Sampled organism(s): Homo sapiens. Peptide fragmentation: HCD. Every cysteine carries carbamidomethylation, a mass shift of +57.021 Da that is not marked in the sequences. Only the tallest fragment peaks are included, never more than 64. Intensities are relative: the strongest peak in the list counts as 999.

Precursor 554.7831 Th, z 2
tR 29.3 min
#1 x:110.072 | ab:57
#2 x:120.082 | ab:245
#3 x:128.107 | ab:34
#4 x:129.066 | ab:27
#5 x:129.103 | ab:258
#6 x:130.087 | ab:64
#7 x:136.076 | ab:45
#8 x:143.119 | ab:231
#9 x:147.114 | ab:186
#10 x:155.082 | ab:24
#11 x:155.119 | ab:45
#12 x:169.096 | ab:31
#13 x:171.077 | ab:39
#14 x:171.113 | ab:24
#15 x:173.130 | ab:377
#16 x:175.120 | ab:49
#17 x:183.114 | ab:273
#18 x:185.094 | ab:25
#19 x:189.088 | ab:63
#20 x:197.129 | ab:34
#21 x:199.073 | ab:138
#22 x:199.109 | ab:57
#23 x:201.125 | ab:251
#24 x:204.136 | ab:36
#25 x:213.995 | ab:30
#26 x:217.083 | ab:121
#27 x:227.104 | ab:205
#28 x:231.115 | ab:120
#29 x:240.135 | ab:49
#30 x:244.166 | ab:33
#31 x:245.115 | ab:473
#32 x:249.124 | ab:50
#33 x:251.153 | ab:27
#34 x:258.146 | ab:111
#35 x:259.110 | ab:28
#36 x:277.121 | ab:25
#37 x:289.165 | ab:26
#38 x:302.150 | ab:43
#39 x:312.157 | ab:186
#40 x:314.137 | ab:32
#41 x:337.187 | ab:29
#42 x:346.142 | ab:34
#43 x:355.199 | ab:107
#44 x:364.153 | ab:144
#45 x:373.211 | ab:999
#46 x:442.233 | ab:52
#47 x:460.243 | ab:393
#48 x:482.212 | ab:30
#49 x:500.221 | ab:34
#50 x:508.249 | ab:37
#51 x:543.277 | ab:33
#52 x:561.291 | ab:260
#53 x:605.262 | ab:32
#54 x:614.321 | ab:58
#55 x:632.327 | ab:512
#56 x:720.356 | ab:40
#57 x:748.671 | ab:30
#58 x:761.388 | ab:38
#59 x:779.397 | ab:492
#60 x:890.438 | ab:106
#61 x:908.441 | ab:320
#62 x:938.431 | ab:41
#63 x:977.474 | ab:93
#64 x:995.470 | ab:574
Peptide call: ISEFATSPEK [firm]
Modifications: none | Molecular formula: C49H77N11O18 | Monoisotopic mass: 1107.5448 Da | Precursor mass error: +6.2 ppm | Explained intensity: 79% | Cleavages seen: 8 of 9 | Source protein: Ectonucleoside triphosphate diphosphohydrolase 4 (ENTPD4, Q9Y227) | Residues: 139-148 | Organism: Homo sapiens | Stretches of unproven order: P8-E9
Fragment assignments:
#1 x:110.072 | ab:57 | label:n/a
#2 x:120.082 | ab:245 | label:imm(F)
#3 x:128.107 | ab:34 | label:n/a
#4 x:129.066 | ab:27 | label:n/a
#5 x:129.103 | ab:258 | label:y(1)-H2O
#6 x:130.087 | ab:64 | label:y(1)-NH3
#7 x:136.076 | ab:45 | label:n/a
#8 x:143.119 | ab:231 | label:n/a
#9 x:147.114 | ab:186 | label:y(1)
#10 x:155.082 | ab:24 | label:n/a
#11 x:155.119 | ab:45 | label:n/a
#12 x:169.096 | ab:31 | label:n/a
#13 x:171.077 | ab:39 | label:TS-H2O internal
#14 x:171.113 | ab:24 | label:n/a
#15 x:173.130 | ab:377 | label:a(2)
#16 x:175.120 | ab:49 | label:n/a
#17 x:183.114 | ab:273 | label:b(2)-H2O
#18 x:185.094 | ab:25 | label:SP internal
#19 x:189.088 | ab:63 | label:TS internal
#20 x:197.129 | ab:34 | label:n/a
#21 x:199.073 | ab:138 | label:SE-H2O internal
#22 x:199.109 | ab:57 | label:PE-CO internal
#23 x:201.125 | ab:251 | label:b(2)
#24 x:204.136 | ab:36 | label:n/a
#25 x:213.995 | ab:30 | label:n/a
#26 x:217.083 | ab:121 | label:SE internal
#27 x:227.104 | ab:205 | label:PE internal
#28 x:231.115 | ab:120 | label:n/a
#29 x:240.135 | ab:49 | label:n/a
#30 x:244.166 | ab:33 | label:n/a
#31 x:245.115 | ab:473 | label:n/a
#32 x:249.124 | ab:50 | label:EF-CO internal
#33 x:251.153 | ab:27 | label:n/a
#34 x:258.146 | ab:111 | label:y(2)-H2O
#35 x:259.110 | ab:28 | label:EF-H2O internal
#36 x:277.121 | ab:25 | label:EF internal
#37 x:289.165 | ab:26 | label:n/a
#38 x:302.150 | ab:43 | label:n/a
#39 x:312.157 | ab:186 | label:b(3)-H2O
#40 x:314.137 | ab:32 | label:SPE internal
#41 x:337.187 | ab:29 | label:n/a
#42 x:346.142 | ab:34 | label:SEF-H2O internal
#43 x:355.199 | ab:107 | label:y(3)-H2O
#44 x:364.153 | ab:144 | label:SEF internal
#45 x:373.211 | ab:999 | label:y(3)
#46 x:442.233 | ab:52 | label:y(4)-H2O
#47 x:460.243 | ab:393 | label:y(4)
#48 x:482.212 | ab:30 | label:n/a
#49 x:500.221 | ab:34 | label:n/a
#50 x:508.249 | ab:37 | label:n/a
#51 x:543.277 | ab:33 | label:y(5)-H2O
#52 x:561.291 | ab:260 | label:y(5)
#53 x:605.262 | ab:32 | label:n/a
#54 x:614.321 | ab:58 | label:y(6)-H2O
#55 x:632.327 | ab:512 | label:y(6)
#56 x:720.356 | ab:40 | label:n/a
#57 x:748.671 | ab:30 | label:n/a
#58 x:761.388 | ab:38 | label:y(7)-H2O
#59 x:779.397 | ab:492 | label:y(7)
#60 x:890.438 | ab:106 | label:y(8)-H2O
#61 x:908.441 | ab:320 | label:y(8)
#62 x:938.431 | ab:41 | label:n/a
#63 x:977.474 | ab:93 | label:n/a
#64 x:995.470 | ab:574 | label:y(9)